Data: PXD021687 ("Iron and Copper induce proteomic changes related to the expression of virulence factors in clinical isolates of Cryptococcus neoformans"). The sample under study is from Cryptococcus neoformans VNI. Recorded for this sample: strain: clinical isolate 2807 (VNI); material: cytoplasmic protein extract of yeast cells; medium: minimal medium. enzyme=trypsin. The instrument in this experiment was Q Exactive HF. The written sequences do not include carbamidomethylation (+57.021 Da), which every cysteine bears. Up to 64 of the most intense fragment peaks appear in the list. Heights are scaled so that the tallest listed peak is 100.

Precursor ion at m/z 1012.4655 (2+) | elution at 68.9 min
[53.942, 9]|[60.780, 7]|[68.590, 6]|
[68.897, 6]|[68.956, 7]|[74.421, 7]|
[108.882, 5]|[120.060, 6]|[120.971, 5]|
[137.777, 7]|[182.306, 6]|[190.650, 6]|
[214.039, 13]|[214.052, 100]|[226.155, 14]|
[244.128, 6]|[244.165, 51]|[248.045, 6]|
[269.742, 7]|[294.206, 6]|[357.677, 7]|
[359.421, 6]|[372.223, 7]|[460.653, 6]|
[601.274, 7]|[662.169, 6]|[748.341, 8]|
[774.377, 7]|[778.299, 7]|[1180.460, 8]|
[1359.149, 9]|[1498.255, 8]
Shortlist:
#1 TAAYGHFGNPAYSWEQPK, probable
Elemental formula: C94H126N24O27 | Explained intensity: 27% | Source protein: S-adenosylmethionine synthase (CNAG_00418, J9VGS7) | Order not shown by the fragments: T1-A3, Y4-H6, G8-Y12, S13-E15, P17-K18
Fragment ions: 226.155 -> y2-H2O, 244.128 -> b3, 244.165 -> y2, 372.223 -> y3, 601.274 -> b6, 748.341 -> b7, 774.377 -> y6